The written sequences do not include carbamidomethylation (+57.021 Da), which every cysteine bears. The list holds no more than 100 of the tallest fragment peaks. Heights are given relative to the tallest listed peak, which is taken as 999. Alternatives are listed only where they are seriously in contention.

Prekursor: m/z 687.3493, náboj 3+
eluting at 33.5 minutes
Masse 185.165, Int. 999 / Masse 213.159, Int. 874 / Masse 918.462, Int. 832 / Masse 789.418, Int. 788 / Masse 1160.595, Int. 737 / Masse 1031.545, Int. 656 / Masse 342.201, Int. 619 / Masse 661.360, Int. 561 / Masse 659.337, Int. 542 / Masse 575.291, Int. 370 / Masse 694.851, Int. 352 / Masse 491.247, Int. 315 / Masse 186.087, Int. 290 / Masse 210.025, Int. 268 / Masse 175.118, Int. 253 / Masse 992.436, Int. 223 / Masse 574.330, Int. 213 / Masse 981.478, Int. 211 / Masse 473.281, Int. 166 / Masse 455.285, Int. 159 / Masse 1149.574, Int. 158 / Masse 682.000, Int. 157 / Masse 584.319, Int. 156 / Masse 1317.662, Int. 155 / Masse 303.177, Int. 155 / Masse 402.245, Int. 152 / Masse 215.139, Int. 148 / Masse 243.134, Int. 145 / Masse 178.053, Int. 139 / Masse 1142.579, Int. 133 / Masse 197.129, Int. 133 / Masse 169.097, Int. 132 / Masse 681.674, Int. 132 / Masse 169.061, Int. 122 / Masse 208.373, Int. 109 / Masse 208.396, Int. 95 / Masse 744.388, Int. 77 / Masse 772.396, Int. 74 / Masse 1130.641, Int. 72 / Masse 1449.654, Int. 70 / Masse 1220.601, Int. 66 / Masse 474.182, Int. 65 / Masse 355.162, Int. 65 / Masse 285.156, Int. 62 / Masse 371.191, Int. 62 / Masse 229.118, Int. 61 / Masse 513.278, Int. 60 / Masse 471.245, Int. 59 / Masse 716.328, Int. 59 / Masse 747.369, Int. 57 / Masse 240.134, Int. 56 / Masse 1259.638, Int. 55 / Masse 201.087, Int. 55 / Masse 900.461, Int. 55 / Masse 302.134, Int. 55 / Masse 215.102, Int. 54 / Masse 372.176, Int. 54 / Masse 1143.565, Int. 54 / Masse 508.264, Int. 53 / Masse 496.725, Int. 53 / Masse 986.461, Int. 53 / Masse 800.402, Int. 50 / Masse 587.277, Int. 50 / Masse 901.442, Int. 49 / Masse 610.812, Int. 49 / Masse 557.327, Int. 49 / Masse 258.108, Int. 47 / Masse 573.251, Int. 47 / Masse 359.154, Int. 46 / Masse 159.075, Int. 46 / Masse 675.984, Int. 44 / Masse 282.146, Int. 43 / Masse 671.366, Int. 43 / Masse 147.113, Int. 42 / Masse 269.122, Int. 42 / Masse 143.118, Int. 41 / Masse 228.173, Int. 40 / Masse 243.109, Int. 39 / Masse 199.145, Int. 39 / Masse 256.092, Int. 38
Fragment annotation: 175.118: y(1); 513.278: y(5); 584.319: y(6); 747.369: y(7); 981.478: y(9); 491.247: y(9)++; 1149.574: y(11); 575.291: y(11)++; 1220.601: y(12); 610.812: y(12)++; 1317.662: y(13); 659.337: y(13)++; 694.851: y(14)++; 744.388: y(15)++; 215.102: b(2); 302.134: b(3); 573.251: b(6); 355.162: b(4)-H2O; 681.674: precursor-NH3+++; 240.134: APA internal; 282.146: PSP internal; 359.154: SAEA internal; 371.191: AEAV internal
What it could be:
1. VDSAEAVAPAPAPHYAPSPGR [90%]
Modifications: none
Molecular formula: C91H138N26O29
Calculated mass: 2059.0123 Da
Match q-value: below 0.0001
Probably co-isolated: IVELEQSTAVQR (2+), giving 213.159: b(2); 303.177: y(2); 342.201: b(3); 402.245: y(3); 455.285: b(4); 473.281: y(4); 574.330: y(5); 661.360: y(6); 789.418: y(7); 900.461: b(8); 918.462: y(8); 1031.545: y(9)

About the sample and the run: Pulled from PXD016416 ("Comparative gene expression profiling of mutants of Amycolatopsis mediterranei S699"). Species of origin: Amycolatopsis mediterranei S699. Recorded for this sample: material: cells. Proteolysis was carried out with trypsin. Source instrument: Q Exactive.